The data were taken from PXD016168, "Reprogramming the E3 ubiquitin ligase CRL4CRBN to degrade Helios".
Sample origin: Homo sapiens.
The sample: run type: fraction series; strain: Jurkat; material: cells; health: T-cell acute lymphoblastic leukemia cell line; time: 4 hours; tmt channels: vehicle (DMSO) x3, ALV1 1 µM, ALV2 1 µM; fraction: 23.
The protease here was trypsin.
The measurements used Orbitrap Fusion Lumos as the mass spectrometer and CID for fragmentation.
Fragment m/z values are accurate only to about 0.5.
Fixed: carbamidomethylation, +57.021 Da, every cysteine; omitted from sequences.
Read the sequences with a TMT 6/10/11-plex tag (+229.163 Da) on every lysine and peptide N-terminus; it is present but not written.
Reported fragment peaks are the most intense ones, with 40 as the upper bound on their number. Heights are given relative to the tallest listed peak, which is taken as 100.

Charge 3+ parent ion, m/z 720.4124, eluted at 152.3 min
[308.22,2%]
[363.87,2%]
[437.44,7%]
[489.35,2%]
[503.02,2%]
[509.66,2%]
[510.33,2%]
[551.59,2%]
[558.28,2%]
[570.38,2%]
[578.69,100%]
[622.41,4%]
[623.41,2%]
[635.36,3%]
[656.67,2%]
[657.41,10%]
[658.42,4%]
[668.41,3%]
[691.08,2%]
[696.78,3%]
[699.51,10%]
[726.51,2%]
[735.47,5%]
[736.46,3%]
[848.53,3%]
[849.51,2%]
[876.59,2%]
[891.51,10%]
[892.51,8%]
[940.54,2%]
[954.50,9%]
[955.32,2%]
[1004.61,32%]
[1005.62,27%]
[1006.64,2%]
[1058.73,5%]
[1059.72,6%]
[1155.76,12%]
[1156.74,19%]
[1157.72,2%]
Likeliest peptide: QEAVSM[+15.9949]IPPLLLNVRPH
Confidence: confident, 99%
Could also be: none found
Theoretical neutral mass: 2158.2135 Da | Error: +0.8 ppm | Backbone bonds with an ion: 9 of 16 | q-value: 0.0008 | Specificity: one end was not made by the enzyme | Order taken from the database: Q1-A3, S5-M6, P9-L10, N13-R15, P16-H17
Annotation:
y10^2: 578.69
b7: 1004.61
y10: 1155.76
b4: 657.41
y12-18^2: 699.51
b6: 891.51
b15^2: 954.50
y6: 735.47
y9: 1058.73
y5: 622.41
b4 M+1: 658.42
y7: 848.53
y6 M+1: 736.46
b3: 558.28
y7 M+1: 849.51
y5 M+1: 623.41